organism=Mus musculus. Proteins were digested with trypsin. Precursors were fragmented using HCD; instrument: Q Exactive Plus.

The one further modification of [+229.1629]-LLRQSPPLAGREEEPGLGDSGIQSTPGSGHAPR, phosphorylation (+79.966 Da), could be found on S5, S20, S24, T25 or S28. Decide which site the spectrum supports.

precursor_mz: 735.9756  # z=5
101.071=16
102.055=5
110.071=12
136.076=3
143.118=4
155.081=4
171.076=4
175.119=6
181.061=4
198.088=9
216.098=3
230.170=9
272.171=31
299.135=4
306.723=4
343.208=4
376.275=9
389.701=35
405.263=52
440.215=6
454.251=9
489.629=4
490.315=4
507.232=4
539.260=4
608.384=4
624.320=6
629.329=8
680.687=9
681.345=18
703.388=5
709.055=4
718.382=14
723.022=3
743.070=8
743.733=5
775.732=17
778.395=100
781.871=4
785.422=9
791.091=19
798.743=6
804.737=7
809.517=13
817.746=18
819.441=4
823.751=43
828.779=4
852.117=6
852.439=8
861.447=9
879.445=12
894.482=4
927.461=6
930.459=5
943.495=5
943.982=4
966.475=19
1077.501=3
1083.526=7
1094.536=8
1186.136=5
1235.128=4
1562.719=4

The site is S5, and the peptide is written [+229.1629]-LLRQS[+79.9663]PPLAGREEEPGLGDSGIQSTPGSGHAPR. It is S5, and not S20, that fits b(16)(3+) at 680.687, b(17)(3+) at 718.382 and b(19)(3+) at 775.732. ion(s): b(19)(3+) at 775.732, b(21)(3+) at 823.751 and y(10) at 966.475 | fits: S5 | does not fit: S24. What is seen for b(19)(3+) at 775.732, b(21)(3+) at 823.751 and y(10) at 966.475 fits S5 and does not fit T25.

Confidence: firm, 99%
What each peak is: 175.119 y(1) | 272.171 y(2) | 343.208 y(3) | 624.320 y(6) | 681.345 y(7) | 778.395 y(8) | 389.701 y(8)(2+) | 879.445 y(9) | 966.475 y(10) | 1094.536 y(11) | 306.723 b(3)(2+) | 454.251 b(5)(2+) | 943.495 b(14)(2+) | 629.329 b(14)(3+) | 680.687 b(16)(3+) | 718.382 b(17)(3+) | 775.732 b(19)(3+) | 804.737 b(20)(3+) | 1235.128 b(21)(2+) | 823.751 b(21)(3+) | 861.447 b(22)(3+) | 1077.501 y(11)-17 | 539.260 y(11)-17(2+) | 809.517 b(5)-98 | 405.263 b(5)-98(2+) | 1186.136 b(21)-98(2+) | 155.081 int. PG | 198.088 int. QS-18 | 216.098 int. QS | 299.135 int. PGSG | 440.215 int. PGLGD | 507.232 int. PGSGHA | 101.071 imm(Q) | 102.055 imm(E) | 110.071 imm(H) | 230.170 tag ion